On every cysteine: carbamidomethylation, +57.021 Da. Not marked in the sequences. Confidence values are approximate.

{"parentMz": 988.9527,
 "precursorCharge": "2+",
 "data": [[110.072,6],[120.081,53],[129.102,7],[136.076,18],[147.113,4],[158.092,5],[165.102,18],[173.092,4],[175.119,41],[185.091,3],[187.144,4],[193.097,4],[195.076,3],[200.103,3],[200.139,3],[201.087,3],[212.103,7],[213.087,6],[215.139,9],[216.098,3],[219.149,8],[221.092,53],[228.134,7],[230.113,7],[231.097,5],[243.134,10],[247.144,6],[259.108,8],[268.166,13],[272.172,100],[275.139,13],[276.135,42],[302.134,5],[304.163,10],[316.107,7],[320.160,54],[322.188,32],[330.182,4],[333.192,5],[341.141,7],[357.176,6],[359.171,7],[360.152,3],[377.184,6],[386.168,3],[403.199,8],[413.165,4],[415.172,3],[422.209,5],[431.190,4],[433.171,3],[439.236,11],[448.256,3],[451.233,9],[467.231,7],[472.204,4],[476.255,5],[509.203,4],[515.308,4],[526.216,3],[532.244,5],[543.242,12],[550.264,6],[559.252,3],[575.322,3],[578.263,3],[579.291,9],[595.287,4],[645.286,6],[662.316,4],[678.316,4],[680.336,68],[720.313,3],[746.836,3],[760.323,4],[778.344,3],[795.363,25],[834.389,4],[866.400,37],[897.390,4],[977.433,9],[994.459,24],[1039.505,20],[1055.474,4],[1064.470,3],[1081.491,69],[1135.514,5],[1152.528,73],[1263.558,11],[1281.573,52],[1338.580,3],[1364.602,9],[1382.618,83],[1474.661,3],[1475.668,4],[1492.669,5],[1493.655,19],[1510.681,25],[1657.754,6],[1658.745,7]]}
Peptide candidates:
- YGVFQTEASQADTQEFR (confidence 0.99)
Calculated mass: 1975.8912 Da | Explained intensity: 71% | Backbone bonds with an ion: 15 of 16 | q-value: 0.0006 | Order taken from the database: Y1-G2
Assigned peaks: imm. F (120.08), imm. Y (136.08), y1-NH3 (158.09), internal EA-CO (173.09), y1 (175.12), a2 (193.10), internal QA (200.10), internal EA (201.09), internal QT-H2O (212.10), internal TE-H2O (213.09), internal SQ (216.10), internal VF-CO (219.15), b2 (221.09), internal QT (230.11), internal TE (231.10), internal VF (247.14), internal FQ (276.14), internal TEA (302.13), b3 (320.16), y2 (322.19), internal FQT-H2O (359.17), internal FQT (377.18), a4 (439.24), y3 (451.23), b4 (467.23), y9-H2O 2+ (532.24), b5-NH3 (578.26), y4 (579.29), b5 (595.29), y5 (680.34), y13-H2O 2+ (746.84), y6-NH3 (778.34), y6 (795.36), y7 (866.40), y8-NH3 (977.43), y8 (994.46), y9-NH3 (1064.47), y9 (1081.49), y10 (1152.53), y11-H2O (1263.56), y11 (1281.57), y12-H2O (1364.60), y12 (1382.62), y13-H2O (1492.67), y13-NH3 (1493.66), y13 (1510.68), y14 (1657.75), y14 13C (1658.75)

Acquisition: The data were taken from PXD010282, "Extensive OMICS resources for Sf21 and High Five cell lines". Organisms in this study: Spodoptera frugiperda and Trichoplusia ni. Recorded for this sample: strain: Sf21; material: cells; extract: tryptic peptides, high pH reversed-phase prefractionated; method: MaxQuant Andromeda peak list, HCD FTMS. Proteins were proteolysed with trypsin. Processing: isotope clusters collapsed and converted to charge 1; other peaks left as measured.